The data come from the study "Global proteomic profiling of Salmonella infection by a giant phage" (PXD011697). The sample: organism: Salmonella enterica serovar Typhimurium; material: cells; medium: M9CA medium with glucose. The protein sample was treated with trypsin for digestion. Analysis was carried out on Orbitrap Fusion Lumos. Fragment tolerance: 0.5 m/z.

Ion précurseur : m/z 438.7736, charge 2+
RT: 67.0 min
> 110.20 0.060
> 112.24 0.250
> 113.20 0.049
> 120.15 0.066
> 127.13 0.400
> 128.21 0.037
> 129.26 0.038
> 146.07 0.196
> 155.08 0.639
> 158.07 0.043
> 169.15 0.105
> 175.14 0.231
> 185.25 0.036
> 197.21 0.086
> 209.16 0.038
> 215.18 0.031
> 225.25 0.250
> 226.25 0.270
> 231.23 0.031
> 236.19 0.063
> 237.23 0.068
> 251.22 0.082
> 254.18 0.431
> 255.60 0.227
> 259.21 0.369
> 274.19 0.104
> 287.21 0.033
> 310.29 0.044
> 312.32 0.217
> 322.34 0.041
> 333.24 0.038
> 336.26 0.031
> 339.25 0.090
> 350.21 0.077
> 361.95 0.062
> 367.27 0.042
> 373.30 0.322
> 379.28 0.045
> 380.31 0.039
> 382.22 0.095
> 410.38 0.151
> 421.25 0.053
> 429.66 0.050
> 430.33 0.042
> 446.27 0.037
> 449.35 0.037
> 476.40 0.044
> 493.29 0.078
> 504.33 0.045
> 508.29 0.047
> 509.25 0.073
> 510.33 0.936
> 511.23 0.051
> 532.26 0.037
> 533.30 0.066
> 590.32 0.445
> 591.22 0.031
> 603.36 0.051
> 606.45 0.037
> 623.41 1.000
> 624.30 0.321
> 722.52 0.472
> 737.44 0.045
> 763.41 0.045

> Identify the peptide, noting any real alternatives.
1) GPVLHVVR - 0.99

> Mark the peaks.
immonium H at 110.20; a(2) at 127.13; b(2) at 155.08; y(1)-NH3 at 158.07; y(1) at 175.14; a(3) at 226.25; b(3)-H2O at 236.19; b(3) at 254.18; y(4)²⁺ at 255.60; y(2) at 274.19; y(5)²⁺ at 312.32; a(4) at 339.25; b(4) at 367.27; y(3) at 373.30; y(7)²⁺ at 410.38; y(4)-NH3 at 493.29; b(5) at 504.33; y(4) at 510.33; y(4) isotope at 511.23; b(6) at 603.36; y(5)-NH3 at 606.45; y(5) at 623.41; y(5) isotope at 624.30; y(6) at 722.52

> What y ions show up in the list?
y1, y2, y3, y4, y5, y6 and y7.

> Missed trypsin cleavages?
No missed sites.

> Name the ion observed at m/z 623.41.
m/z 623.41, ion y(5), the last 5 residues (LHVVR), charge 1+.

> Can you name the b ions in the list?
b2, b3, b4, b5 and b6.